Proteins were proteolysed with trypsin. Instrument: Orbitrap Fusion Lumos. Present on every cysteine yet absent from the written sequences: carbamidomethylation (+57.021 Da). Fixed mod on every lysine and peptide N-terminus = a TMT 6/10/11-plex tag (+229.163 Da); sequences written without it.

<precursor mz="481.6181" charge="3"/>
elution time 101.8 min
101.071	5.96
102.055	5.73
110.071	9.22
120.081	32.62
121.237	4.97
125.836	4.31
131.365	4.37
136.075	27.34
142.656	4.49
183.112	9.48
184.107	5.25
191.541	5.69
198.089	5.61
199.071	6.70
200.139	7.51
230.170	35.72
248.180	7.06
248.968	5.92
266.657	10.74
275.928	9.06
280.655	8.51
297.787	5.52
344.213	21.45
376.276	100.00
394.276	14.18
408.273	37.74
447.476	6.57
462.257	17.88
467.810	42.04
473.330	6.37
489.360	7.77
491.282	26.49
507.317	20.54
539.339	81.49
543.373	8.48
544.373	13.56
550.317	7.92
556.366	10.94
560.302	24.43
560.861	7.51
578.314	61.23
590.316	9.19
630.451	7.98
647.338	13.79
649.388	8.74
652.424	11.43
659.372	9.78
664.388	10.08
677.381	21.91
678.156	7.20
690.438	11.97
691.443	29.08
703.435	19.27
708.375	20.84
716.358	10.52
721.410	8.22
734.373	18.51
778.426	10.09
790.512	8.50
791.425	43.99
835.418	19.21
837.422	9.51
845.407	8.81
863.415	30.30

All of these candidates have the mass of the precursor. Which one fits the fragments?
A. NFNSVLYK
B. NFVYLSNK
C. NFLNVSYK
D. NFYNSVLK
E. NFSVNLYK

The answer is NFSVNLYK, option E.

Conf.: high
Peaks accounted for: Imm-F (120.08) | Imm-Y (136.08) | whole tag (230.17) | b1 (344.21) | y1 (376.28) | b2 (491.28) | y2 (539.34) | y7^2 (550.32) | b3-18 (560.30) | b3 (578.31) | a4 (649.39) | y3 (652.42) | b4-18 (659.37) | b4 (677.38) | b5 (791.43)